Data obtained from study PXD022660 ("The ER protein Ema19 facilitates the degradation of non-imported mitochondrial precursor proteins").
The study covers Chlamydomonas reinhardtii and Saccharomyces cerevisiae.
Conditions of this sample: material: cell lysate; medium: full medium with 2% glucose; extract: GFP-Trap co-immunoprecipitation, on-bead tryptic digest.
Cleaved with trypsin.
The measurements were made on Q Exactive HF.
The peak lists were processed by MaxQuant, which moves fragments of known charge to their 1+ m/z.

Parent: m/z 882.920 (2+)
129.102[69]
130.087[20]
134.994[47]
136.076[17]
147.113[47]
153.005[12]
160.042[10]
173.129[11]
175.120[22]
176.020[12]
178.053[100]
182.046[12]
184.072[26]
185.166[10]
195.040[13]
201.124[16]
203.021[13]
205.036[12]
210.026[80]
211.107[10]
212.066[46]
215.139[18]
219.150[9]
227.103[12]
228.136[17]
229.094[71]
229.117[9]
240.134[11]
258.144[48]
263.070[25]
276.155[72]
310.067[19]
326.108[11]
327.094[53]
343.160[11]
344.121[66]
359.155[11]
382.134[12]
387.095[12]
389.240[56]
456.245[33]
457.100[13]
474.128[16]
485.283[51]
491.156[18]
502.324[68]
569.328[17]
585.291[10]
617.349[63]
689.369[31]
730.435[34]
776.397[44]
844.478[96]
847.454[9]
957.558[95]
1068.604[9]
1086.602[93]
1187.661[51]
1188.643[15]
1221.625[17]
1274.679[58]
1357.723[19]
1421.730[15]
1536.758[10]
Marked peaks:
  147.113 y1+
  276.155 y2+
  389.240 y3+
  502.324 y4+
  617.349 y5+
  730.435 y6+
  844.478 y7+
  957.558 y8+
  1086.602 y9+
  1187.661 y10+
  1274.679 y11+
  1421.730 y12+
  1536.758 y13+
  229.094 b2+
  344.121 b3+
  491.156 b4+
  129.102 y1-H2O+
  130.087 y1-NH3+
  258.144 y2-H2O+
  1068.604 y9-H2O+
  1357.723 y12-CH4SO+
  212.066 b2-NH3+
  326.108 b3-H2O+
  327.094 b3-NH3+
  474.128 b4-NH3+
  201.124 int. LD-CO
  228.136 int. LN
  229.117 int. LD
  263.070 int. DM[Oxidation]
  343.160 int. NLD
  456.245 int. LNLD
Best candidate: NNDM[Oxidation]STELNLDLIEK
Chance of being right: 99%
PTMs: oxidation on M4 | Formula: C72H121N19O30S | Calculated monoisotopic mass: 1763.8247 Da | Explained intensity: 65% | Bonds covered: 13 of 14 | Source protein: C-22 sterol desaturase ERG5 (ERG5, P54781) | Species: Saccharomyces cerevisiae | Order taken from the database: none